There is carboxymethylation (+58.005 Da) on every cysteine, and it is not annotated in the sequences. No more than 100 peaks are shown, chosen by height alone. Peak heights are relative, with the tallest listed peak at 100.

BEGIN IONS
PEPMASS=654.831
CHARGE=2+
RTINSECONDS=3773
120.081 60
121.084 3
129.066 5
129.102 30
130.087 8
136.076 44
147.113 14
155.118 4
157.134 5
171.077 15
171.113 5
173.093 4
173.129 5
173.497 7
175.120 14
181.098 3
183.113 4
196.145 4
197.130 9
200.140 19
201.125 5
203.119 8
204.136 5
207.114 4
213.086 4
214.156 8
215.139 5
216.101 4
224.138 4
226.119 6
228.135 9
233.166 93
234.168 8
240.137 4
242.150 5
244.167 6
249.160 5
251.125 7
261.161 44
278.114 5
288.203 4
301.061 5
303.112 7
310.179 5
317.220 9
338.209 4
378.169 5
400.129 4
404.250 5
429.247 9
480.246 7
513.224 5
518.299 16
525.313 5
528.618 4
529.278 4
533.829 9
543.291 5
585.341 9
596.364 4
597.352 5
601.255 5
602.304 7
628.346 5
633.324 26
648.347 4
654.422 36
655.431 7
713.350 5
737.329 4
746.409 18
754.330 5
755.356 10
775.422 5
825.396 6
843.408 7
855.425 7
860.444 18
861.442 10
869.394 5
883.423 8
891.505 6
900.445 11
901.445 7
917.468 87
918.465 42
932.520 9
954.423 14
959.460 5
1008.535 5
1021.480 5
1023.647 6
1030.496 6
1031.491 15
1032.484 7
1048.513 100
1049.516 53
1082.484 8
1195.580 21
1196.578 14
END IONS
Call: IFMGNLDNSGLK 0.90
Neutral mass: 1307.647 Da | Order not fixed by the main ion series: G10-L11
Assignments: y1 = 147.113, y3 = 317.220, y4 = 404.250, y5 = 518.299, y6 = 633.324, y7 = 746.409, y8 = 860.444, y9 = 917.468, y10 = 1048.513, y11 = 1195.580, b2 = 261.161, y1-H2O = 129.102, y1-NH3 = 130.087, y9-NH3 = 900.445, y10-H2O = 1030.496, y10-NH3 = 1031.491, a2 = 233.166, internal GL = 171.113, internal NL-CO = 200.140, internal NL = 228.135, internal MGN = 303.112, Imm-F = 120.081, Imm-F 13C = 121.084, a2 13C = 234.168, y8 13C = 861.442, y9-NH3 13C = 901.445, y9 13C = 918.465, y10 13C = 1049.516, y11 13C = 1196.578

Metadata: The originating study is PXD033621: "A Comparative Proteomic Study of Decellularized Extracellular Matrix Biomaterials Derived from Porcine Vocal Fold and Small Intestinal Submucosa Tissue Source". The sample material stems from Sus scrofa. Digest: trypsin. MS instrument: Orbitrap Fusion.